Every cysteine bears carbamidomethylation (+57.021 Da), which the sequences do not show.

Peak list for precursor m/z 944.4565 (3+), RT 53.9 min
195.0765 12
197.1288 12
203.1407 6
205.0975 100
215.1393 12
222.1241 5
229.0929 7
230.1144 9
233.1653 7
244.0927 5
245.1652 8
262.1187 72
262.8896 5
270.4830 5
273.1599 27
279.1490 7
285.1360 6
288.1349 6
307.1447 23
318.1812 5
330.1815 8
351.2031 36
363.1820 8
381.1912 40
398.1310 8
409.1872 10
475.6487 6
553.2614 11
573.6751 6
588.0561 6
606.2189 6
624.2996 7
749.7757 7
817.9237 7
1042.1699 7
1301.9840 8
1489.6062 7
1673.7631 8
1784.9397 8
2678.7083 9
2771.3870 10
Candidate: GFGFLTQDNGGADVFVHFNAIASDGFK
Confidence in the match: 0.60
Close rivals: something else (0.40)
Measured neutral mass: 2830.348 Da
Ion assignments: 197.1288 is LT-18 internal, 205.0975 is b2, 215.1393 is LT internal, 229.0929 is NGG internal, 230.1144 is TQ internal, 244.0927 is QD internal, 262.1187 is b3, 285.1360 is HF internal, 318.1812 is GFL internal, 351.2031 is y3, 381.1912 is a4, 409.1872 is b4, 553.2614 is y5, 624.2996 is y6

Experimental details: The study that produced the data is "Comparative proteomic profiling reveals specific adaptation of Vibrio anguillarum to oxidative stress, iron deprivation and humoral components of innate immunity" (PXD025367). The sample material stems from Vibrio anguillarum. The study examines how the fish pathogen Vibrio anguillarum adapts its proteome to conditions mimicking vibriosis: growth phase, oxidative stress, iron limitation and exposure to salmon serum (complement). Cell pellets and secretomes were profiled by label-free proteomics. Digested with trypsin. Peptides were fragmented with HCD and the spectra were recorded on Q Exactive.